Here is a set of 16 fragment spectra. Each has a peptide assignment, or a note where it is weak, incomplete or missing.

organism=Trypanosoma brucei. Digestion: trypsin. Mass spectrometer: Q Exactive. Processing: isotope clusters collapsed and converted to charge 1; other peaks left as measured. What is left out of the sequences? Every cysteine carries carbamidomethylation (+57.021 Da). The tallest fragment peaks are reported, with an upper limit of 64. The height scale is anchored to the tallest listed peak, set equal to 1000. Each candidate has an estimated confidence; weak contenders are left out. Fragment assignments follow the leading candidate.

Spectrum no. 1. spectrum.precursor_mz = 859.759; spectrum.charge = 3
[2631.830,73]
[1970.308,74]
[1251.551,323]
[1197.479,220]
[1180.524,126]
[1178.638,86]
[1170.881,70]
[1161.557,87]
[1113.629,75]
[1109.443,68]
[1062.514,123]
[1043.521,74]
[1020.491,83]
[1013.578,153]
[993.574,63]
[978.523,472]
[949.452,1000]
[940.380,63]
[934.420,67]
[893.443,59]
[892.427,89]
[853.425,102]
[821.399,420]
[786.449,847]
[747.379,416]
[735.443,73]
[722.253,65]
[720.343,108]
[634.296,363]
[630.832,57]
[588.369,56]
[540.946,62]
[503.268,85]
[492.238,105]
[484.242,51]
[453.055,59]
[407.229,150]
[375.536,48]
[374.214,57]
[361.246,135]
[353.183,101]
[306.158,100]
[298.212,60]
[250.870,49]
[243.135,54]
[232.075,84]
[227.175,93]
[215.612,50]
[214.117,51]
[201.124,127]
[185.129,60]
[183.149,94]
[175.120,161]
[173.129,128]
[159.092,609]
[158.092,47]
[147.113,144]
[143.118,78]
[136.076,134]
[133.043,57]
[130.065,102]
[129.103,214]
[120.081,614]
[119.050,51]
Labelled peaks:
120.081 immonium F
159.092 immonium W
978.523 y8
747.379 y12^2
129.103 y1-H2O
147.113 y1
361.246 y3
1178.638 y10
735.443 y6
588.369 y5
Likeliest peptide: GGDGGPLGPQTFWESIDQFQVTLK, 90%

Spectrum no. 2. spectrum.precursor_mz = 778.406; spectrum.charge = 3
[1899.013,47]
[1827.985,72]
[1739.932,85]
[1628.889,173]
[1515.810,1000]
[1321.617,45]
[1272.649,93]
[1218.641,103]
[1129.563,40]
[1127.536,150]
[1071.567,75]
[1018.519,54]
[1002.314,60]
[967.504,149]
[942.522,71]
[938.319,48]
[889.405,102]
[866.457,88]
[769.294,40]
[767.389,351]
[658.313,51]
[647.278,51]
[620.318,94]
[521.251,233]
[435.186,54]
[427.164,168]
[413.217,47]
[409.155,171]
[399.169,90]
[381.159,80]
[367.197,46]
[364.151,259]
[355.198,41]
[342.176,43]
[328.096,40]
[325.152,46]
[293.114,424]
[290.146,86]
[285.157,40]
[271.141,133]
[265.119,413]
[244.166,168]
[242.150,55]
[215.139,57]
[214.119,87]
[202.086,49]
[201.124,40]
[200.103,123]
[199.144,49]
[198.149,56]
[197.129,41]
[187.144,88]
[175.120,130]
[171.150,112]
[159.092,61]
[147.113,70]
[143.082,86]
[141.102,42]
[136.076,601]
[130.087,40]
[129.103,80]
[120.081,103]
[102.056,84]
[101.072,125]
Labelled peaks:
1515.810 y13
136.076 immonium Y
293.114 b2
265.119 a2
364.151 b3
1628.889 y14
244.166 y2
271.141 AAQ internal
101.072 immonium Q
200.103 AQ internal
120.081 immonium F
1218.641 y10
214.119 AAA internal
143.082 AA internal
1739.932 y15-NH3
102.056 immonium E
129.103 y1-H2O
1071.567 y9
1827.985 y16
942.522 y8
147.113 y1
242.150 y4-H2O^2
435.186 b4
1899.013 y17
342.176 AAAQ internal
355.198 y3-H2O
201.124 SL internal
285.157 AAAA internal
130.087 y1-NH3
Likeliest peptide: YEAAAAQLPSLFEALQEKEPK, 99%

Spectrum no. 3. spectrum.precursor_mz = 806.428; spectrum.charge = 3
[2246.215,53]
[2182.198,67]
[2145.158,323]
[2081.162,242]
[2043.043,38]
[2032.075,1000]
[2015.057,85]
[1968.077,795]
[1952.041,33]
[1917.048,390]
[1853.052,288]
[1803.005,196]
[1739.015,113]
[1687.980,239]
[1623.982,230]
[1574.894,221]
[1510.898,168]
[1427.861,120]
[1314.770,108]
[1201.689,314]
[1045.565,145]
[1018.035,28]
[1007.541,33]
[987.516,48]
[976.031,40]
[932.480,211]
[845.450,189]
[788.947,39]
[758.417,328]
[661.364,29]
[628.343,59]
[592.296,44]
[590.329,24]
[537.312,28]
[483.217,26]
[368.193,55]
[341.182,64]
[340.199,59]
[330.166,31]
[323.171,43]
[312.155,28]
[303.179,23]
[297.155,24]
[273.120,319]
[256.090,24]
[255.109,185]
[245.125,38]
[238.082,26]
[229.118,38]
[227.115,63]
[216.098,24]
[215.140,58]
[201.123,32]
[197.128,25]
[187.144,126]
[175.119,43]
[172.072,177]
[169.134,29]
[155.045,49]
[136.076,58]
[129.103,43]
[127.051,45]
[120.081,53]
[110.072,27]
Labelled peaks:
2032.075 y19
2145.158 y20
273.120 b3
255.109 b3-H2O
172.072 b2
2015.057 y19-NH3
368.193 b4-H2O
2246.215 y21
155.045 b2-NH3
175.119 y1
245.125 a3
1007.541 y19-H2O^2
256.090 b3-NH3
Likeliest peptide: NGTIQVLPLCDPNPRGVSGVAPR, 60% or none of these, 40%

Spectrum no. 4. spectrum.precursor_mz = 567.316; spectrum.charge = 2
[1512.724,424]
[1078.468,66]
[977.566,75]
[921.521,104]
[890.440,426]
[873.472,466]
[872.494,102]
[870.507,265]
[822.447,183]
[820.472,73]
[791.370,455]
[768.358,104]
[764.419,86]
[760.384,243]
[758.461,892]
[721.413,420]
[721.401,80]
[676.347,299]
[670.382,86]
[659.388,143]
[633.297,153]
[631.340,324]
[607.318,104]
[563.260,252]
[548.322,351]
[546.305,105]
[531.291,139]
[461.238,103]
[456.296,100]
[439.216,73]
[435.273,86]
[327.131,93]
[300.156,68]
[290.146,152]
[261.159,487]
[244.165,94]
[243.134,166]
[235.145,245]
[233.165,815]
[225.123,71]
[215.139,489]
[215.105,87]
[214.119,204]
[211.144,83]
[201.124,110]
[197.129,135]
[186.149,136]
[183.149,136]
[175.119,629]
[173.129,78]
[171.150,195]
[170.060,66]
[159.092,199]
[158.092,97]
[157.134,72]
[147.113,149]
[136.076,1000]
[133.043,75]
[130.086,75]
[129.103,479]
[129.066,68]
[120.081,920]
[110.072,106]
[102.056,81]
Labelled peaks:
120.081 immonium F
233.165 a2
261.159 b2
129.103 y1-H2O
873.472 b8
631.340 y6
760.384 y7
147.113 y1
461.238 y4
102.056 immonium E
130.086 y1-NH3
300.156 LEG internal
Likeliest peptide: FILEGLAENK, 99%

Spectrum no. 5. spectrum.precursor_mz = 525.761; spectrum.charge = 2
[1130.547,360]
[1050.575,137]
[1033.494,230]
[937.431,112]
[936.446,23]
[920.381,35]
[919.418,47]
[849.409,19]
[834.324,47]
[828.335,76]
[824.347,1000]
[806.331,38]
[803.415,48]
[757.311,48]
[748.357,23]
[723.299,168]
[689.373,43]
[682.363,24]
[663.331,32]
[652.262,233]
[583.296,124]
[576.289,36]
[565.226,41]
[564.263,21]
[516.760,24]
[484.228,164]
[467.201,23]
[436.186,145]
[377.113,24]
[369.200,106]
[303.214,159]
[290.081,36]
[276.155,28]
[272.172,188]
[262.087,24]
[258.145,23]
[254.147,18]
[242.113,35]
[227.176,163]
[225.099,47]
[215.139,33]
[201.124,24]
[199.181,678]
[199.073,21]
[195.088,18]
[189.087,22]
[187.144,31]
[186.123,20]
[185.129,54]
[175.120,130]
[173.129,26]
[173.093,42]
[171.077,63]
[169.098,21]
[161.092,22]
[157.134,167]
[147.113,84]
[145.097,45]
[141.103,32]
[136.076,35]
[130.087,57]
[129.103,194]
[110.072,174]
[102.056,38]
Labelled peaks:
824.347 y7
199.181 a2
652.262 y5
129.103 y1-H2O
723.299 y6
227.176 b2
436.186 y3
937.431 y8
147.113 y1
130.087 y1-NH3
919.418 y8-H2O
145.097 TA-CO internal
173.093 TA internal
565.226 y4
806.331 y7-H2O
102.056 immonium E
290.081 EC internal
215.139 IT internal
187.144 IT-CO internal
276.155 y2
377.113 SEC internal
262.087 EC-CO internal
516.760 p-H2O^2
258.145 y2-H2O
Likeliest peptide: IITASECEK, 99%

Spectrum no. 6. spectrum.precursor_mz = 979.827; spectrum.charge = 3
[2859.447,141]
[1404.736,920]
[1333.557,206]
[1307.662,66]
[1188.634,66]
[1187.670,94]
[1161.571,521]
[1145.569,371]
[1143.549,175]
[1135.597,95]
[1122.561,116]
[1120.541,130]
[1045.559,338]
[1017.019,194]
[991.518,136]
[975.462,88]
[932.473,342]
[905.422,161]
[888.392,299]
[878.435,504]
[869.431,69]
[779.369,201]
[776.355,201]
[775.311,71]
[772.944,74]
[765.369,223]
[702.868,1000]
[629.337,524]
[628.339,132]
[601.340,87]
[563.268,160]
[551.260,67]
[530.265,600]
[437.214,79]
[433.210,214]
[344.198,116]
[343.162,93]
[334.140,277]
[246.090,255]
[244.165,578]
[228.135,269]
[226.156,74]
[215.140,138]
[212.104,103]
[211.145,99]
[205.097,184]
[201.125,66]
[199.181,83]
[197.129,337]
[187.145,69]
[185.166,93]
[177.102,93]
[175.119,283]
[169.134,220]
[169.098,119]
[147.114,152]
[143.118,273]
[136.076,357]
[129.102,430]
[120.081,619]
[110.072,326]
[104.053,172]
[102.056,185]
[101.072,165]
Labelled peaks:
702.868 y13^2
1404.736 y13
120.081 immonium F
530.265 PVFGE internal
244.165 y2
129.102 y1-H2O
110.072 immonium H
888.392 b8-NH3
334.140 FGE internal
433.210 VFGE internal
1017.019 y19^2
102.056 immonium E
205.097 b2
104.053 immonium M
905.422 b8
563.268 b5
147.114 y1
344.198 PVF internal
343.162 NID internal
177.102 a2
226.156 y2-H2O
775.311 b7-NH3
869.431 y8
1307.662 y12
Likeliest peptide: GFMNIDNLPVFGEVPPDLLAHCASVPK, 90%

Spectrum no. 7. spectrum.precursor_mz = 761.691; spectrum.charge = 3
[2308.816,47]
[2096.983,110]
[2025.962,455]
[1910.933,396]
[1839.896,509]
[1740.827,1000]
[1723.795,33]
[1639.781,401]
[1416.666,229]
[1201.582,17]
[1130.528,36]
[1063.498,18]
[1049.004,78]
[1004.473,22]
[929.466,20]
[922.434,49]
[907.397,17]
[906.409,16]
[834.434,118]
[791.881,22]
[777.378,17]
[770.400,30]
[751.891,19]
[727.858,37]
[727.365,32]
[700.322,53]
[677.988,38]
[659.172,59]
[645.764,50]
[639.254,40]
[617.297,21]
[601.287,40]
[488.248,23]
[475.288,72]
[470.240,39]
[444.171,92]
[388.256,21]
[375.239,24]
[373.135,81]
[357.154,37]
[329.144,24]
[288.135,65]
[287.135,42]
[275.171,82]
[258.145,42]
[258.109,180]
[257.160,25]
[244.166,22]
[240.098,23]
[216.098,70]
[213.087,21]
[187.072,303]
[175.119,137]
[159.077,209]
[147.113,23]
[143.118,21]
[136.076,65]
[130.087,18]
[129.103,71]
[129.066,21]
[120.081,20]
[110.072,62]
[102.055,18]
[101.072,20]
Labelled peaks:
1740.827 y15
1839.896 y16
2025.962 y18
1639.781 y14
1910.933 y17
187.072 b2
159.077 a2
258.109 b3
175.119 y1
834.434 y7
2096.983 y19
444.171 b5
373.135 b4
1049.004 y19^2
110.072 immonium H
258.145 VTG internal
1723.795 y15-NH3
727.365 y12^2
329.144 AADA internal
488.248 y4-H2O
240.098 b3-H2O
791.881 y13^2
101.072 immonium Q
1063.498 y9
102.055 immonium E
Likeliest peptide: DAADAVTGERPHNDSLQETTR, 99%

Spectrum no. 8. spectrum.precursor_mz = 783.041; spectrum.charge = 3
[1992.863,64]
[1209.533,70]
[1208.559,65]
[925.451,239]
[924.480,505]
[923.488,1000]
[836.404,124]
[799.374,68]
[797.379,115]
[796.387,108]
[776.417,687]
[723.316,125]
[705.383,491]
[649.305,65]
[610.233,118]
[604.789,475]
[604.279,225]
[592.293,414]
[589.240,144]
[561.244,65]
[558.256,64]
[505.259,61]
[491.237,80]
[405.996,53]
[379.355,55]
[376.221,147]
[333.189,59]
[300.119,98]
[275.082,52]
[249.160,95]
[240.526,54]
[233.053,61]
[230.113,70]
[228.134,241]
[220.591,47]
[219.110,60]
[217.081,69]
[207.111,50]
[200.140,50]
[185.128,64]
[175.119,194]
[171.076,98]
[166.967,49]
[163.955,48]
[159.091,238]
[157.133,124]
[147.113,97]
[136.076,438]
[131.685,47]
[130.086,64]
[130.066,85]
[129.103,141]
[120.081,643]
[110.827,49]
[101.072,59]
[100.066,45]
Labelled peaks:
923.488 y8
776.417 y7
120.081 immonium F
705.383 y6
136.076 immonium Y
592.293 y5
228.134 NI internal
376.221 y3
129.103 y1-H2O
723.316 b6
836.404 b7
157.133 AL-CO internal
610.233 b5
171.076 b2-H2O
300.119 b3-H2O
147.113 y1
230.113 TQ internal
217.081 SE internal
185.128 AL internal
130.086 y1-NH3
505.259 y4
101.072 immonium Q
275.082 CN internal
200.140 NI-CO internal
Likeliest peptide: TSEEYLIGSGCNIFALSETQK, 99%

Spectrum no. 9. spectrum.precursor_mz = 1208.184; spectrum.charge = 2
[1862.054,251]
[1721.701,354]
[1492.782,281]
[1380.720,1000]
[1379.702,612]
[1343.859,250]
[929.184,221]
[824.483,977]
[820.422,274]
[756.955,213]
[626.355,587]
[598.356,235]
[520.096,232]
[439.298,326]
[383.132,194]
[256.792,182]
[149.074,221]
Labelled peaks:
824.483 b9
1379.702 y14
626.355 b7
1492.782 y15
598.356 a7
Likeliest peptide: VGDVIAAVVVIPSSVYSGGTQGLVK, 60% or none of these, 40%

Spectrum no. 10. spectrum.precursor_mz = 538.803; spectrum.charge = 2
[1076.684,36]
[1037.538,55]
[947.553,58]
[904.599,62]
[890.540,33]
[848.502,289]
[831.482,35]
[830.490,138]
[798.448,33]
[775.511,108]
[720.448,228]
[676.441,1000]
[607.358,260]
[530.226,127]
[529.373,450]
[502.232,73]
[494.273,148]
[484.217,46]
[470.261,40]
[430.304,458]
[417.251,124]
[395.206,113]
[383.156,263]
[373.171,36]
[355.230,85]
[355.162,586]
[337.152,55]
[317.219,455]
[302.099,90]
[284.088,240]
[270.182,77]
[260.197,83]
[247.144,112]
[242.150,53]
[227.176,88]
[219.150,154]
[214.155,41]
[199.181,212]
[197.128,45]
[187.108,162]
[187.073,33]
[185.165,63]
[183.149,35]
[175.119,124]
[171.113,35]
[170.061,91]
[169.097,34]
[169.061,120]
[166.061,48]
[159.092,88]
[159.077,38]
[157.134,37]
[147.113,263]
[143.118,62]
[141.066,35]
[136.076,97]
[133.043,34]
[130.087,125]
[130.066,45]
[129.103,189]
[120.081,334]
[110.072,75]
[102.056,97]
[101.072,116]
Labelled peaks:
676.441 y6
430.304 y4
317.219 y3
529.373 y5
120.081 immonium F
383.156 b4-H2O
147.113 y1
284.088 b3-H2O
129.103 y1-H2O
219.150 VF-CO internal
530.226 b5-H2O
130.087 y1-NH3
417.251 FVIG internal
169.061 b2-H2O
247.144 VF internal
775.511 y7
102.056 a1
302.099 b3
260.197 y2
270.182 VIG internal
143.118 IG-CO internal
947.553 y9
159.077 a2
171.113 IG internal
890.540 y8
187.073 b2
Likeliest peptide: EGDVFVIGLK, 99%

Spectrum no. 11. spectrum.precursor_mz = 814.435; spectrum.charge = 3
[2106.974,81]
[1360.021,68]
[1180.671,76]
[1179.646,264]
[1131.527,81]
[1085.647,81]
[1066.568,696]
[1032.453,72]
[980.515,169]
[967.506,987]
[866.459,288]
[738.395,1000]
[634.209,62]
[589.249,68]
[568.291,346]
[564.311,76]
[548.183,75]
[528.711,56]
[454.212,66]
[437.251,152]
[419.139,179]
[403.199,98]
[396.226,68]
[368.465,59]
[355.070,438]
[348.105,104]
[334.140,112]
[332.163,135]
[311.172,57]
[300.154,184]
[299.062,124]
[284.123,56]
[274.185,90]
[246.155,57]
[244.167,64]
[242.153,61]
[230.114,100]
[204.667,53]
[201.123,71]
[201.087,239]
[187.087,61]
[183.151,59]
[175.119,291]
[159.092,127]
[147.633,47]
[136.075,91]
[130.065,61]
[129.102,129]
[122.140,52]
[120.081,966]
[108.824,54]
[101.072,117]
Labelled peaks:
738.395 y6
967.506 y8
120.081 immonium F
1066.568 y9
568.291 y4
175.119 y1
866.459 y7
1179.646 y10
437.251 y3
332.163 FSP internal
101.072 immonium Q
334.140 b3
230.114 TQ internal
136.075 immonium Y
274.185 y2
1131.527 b12-H2O
201.123 VT internal
396.226 PIAGG internal
Likeliest peptide: FADFSPIAGGSVLIVTQGIMYVR, 90%

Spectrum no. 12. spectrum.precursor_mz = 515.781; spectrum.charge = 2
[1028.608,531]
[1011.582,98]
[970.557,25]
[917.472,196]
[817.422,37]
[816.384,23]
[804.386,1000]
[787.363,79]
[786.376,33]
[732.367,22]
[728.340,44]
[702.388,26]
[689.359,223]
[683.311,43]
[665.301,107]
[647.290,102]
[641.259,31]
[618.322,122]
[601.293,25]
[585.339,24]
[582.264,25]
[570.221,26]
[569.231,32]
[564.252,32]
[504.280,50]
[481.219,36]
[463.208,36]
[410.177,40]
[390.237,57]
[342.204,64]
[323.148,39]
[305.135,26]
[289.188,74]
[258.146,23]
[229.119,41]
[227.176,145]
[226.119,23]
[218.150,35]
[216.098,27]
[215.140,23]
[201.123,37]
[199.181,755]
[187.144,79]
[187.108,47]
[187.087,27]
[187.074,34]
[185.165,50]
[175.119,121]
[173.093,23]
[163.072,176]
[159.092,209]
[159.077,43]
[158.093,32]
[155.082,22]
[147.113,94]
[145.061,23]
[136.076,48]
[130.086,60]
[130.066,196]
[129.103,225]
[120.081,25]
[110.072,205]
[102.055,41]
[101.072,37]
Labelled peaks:
804.386 y8
199.181 a2
129.103 y1-H2O
689.359 y7
917.472 y9
227.176 b2
618.322 y6
147.113 y1
787.363 y8-NH3
289.188 y3
342.204 b3
130.086 y1-NH3
390.237 y4
504.280 y5
159.077 DA-CO internal
229.119 LD internal
201.123 y2-NH3
218.150 y2
187.074 DA internal
786.376 y8-H2O
216.098 NT internal
601.293 y6-NH3
173.093 TA internal
155.082 TA-H2O internal
Likeliest peptide: LLDANNTAAK, 99%

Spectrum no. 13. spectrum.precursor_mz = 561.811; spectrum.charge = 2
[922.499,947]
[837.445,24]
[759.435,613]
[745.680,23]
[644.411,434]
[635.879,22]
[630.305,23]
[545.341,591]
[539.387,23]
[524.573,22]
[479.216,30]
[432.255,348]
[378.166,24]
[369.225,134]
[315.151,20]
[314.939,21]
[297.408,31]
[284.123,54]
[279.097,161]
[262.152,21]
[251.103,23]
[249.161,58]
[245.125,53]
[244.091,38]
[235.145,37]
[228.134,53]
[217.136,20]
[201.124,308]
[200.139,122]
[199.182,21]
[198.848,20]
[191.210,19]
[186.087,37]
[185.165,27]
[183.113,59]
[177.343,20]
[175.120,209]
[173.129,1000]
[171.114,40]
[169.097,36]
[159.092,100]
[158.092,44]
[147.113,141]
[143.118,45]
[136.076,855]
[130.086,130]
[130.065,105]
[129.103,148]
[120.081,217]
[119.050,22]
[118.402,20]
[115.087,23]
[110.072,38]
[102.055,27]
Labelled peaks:
173.129 a2
922.499 y8
136.076 immonium Y
759.435 y7
545.341 y5
644.411 y6
432.255 y4
201.124 b2
175.120 y1
279.097 YD internal
183.113 b2-H2O
245.125 y2-NH3
143.118 LG-CO internal
158.092 y1-NH3
171.114 LG internal
479.216 b4
378.166 YDV internal
251.103 YD-CO internal
262.152 y2
Likeliest peptide: SLYDVLGLSR, 99%

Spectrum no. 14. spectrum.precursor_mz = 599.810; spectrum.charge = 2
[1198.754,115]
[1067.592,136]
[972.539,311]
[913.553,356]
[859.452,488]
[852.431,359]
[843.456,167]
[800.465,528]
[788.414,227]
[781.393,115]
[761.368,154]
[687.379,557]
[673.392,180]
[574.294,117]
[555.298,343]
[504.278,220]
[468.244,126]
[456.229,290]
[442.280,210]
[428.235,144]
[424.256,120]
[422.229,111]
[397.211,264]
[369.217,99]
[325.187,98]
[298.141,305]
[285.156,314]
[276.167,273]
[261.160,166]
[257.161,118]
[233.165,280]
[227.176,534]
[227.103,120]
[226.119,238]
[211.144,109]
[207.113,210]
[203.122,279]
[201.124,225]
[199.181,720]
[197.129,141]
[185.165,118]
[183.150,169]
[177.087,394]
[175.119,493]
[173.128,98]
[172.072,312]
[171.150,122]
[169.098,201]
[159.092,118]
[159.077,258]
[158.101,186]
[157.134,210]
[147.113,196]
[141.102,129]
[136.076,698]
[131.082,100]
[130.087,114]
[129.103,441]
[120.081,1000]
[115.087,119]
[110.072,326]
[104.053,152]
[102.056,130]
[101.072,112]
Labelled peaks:
177.087 y2
852.431 b9
555.298 b6
456.229 b5
159.077 y2-H2O
104.053 immonium M
428.235 a5
102.056 immonium E
781.393 b8
Likeliest peptide: MGPAVVPEAVASA, 90%

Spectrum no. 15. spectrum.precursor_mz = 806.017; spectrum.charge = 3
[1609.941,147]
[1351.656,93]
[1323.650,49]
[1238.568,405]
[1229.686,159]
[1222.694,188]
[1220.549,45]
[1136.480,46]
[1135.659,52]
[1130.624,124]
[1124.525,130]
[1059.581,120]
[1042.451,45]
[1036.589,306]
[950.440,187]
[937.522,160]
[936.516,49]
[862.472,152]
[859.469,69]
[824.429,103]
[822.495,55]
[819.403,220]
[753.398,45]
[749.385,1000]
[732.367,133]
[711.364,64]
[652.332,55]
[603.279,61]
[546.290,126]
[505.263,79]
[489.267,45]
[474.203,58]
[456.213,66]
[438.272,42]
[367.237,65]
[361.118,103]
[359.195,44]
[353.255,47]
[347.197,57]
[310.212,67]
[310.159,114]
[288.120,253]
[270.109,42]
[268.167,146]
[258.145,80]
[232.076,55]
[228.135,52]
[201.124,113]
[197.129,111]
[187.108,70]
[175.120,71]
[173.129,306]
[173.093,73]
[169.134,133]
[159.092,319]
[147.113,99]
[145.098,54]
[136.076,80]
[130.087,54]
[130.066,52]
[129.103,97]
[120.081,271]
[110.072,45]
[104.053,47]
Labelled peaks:
159.092 immonium W
120.081 immonium F
819.403 y7
950.440 y8
732.367 y6
546.290 y5
361.118 b3
147.113 y1
129.103 y1-H2O
258.145 y2-NH3
474.203 b4
232.076 b2
130.087 y1-NH3
104.053 immonium M
489.267 y4
Likeliest peptide: ACEINAQDGSSFWMSWGDVQK, 90%

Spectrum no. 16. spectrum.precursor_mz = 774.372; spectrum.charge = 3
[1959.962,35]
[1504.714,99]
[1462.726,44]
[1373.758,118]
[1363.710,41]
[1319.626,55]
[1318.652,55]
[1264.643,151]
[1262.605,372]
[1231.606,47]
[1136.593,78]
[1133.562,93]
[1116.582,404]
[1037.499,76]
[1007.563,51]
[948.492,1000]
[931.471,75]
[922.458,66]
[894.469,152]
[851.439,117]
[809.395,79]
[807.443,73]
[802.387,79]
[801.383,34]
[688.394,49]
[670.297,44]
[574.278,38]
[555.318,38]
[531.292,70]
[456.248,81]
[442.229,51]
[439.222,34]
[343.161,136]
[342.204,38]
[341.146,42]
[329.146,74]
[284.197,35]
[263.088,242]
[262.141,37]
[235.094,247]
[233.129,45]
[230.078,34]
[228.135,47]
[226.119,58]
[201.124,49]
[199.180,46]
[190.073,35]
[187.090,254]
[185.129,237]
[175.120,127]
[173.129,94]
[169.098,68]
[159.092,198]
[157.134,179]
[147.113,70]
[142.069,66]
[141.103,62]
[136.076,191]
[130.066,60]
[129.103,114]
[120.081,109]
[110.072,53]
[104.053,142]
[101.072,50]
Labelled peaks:
948.492 y8
1116.582 y10
235.094 a2
263.088 b2
159.092 immonium W
104.053 immonium M
343.161 NDL internal
851.439 y7
129.103 y1-H2O
1504.714 y13
456.248 NDLL internal
931.471 y8-NH3
329.146 VND internal
147.113 y1
169.098 PA internal
141.103 PA-CO internal
1318.652 y12
110.072 immonium H
442.229 VNDL internal
101.072 immonium Q
1231.606 y11
342.204 DLL internal
574.278 PPNHQ internal
262.141 y2
1959.962 y17
230.078 ND internal
Likeliest peptide: MMVNDLLWSDPAPPNHQLDK, 99%